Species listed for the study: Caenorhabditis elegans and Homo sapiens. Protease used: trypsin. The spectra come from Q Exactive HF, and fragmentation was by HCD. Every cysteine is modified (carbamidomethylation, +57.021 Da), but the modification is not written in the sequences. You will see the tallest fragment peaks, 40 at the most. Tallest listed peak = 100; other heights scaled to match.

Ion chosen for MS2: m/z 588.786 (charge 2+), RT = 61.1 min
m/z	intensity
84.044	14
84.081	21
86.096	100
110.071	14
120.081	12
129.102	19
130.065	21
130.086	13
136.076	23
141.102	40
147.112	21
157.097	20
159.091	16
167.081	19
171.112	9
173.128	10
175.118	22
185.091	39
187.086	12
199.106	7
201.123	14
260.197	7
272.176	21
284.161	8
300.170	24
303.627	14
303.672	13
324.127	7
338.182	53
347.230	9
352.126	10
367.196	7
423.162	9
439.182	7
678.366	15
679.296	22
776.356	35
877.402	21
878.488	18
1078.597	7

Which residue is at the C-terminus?
R, arginine.

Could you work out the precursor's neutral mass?
1175.557 Da, i.e. (m/z − 1.00728) × 2.

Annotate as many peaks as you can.
y1	175.118
y2	338.182
y5	679.296
y6	776.356
y7	877.402
b2	300.170
a2	272.176
TP-28 internal	171.112
TP internal	199.106
PPED internal	439.182
Imm-E-18	84.044
Imm-L/I	86.096
Imm-Y	136.076
Imm-W	159.091

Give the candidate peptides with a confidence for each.
LWTPPEDYR
Chance of being right: 99%